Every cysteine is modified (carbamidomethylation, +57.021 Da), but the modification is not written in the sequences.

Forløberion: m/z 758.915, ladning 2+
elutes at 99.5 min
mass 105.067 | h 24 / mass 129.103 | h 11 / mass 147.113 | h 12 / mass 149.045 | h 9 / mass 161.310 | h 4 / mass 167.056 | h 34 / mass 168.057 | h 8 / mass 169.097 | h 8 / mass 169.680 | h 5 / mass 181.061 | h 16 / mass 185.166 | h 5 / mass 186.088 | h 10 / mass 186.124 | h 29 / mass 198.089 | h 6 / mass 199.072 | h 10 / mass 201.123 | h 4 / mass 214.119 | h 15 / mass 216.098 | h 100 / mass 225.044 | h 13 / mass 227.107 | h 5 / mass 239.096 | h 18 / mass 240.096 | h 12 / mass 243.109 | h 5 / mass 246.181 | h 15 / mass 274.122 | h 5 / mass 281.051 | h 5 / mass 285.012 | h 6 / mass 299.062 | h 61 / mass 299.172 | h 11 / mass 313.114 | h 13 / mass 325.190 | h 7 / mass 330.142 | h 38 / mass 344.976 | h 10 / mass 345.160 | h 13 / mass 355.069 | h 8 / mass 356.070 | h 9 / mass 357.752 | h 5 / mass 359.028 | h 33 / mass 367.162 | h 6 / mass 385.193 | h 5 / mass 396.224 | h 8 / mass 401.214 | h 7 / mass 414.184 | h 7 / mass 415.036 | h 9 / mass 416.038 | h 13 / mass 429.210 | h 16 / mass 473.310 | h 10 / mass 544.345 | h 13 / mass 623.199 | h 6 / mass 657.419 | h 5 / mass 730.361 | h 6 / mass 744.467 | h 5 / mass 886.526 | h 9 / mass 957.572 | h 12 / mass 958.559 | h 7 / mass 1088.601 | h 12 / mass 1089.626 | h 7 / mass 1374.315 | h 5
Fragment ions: 147.11 is y1 +K, 246.18 is y2 +V, 473.31 is y4 +NI, 544.35 is y5 +A, 657.42 is y6 +I, 744.47 is y7 +S, 886.53 is y9 +AA, 957.57 is y10 +A, 1088.60 is y11 +M, 216.10 is b2 +SQ, 330.14 is b3 +N, 429.21 is b4 +V, 129.10 is y1-18, 198.09 is b2-18, 199.07 is b2-17, 313.11 is b3-17, 401.21 is a4, 214.12 is internal AAA, 274.12 is internal MAA, 299.17 is internal IAN, 345.16 is internal NVM
Hits: {"SQNVMAAASIANIVK": "near certain, 99%"}
Mods: none
Chemical formula: C64H113N19O21S
Monoisotopic mass: 1515.8079 Da
Intensity explained: 44%
Backbone bonds with an ion: 11 of 14
Measured neutral mass: 1515.815 Da

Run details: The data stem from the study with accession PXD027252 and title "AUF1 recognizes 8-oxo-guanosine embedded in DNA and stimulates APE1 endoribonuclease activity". The sample was sourced from Homo sapiens. The protein sample was treated with trypsin for digestion. Precursors were fragmented using HCD; instrument: Q Exactive.